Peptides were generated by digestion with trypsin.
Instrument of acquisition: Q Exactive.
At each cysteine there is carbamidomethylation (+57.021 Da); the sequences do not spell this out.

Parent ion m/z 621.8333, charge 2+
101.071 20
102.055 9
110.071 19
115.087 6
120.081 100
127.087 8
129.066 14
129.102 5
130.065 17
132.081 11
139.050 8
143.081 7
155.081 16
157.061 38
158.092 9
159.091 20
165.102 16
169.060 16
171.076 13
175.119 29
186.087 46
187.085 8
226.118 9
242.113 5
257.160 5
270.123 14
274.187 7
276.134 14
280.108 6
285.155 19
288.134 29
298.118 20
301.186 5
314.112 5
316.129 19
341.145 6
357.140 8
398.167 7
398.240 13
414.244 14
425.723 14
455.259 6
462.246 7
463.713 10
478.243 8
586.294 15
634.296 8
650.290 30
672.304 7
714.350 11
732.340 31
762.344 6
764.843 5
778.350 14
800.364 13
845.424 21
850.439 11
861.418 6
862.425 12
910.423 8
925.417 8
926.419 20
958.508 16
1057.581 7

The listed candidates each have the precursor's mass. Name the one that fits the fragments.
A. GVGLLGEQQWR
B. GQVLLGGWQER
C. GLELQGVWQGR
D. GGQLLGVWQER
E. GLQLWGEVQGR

Chosen: B (GQVLLGGWQER).

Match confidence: 0.99
Peak identities:
186.087,b2
732.340,y6
175.119,y1
845.424,y7
101.071,Imm-Q
159.091,Imm-W
285.155,b3
958.508,y8
169.060,b2-NH3
398.240,b4
158.092,a2
102.055,Imm-E
1057.581,y9
257.160,a3
Probable second peptide in the scan: EWFQGDGM[Oxidation]VR (2+), giving y2 274.187, b2 316.129, y4 478.243, y6 650.290, y7 778.350, y8 925.417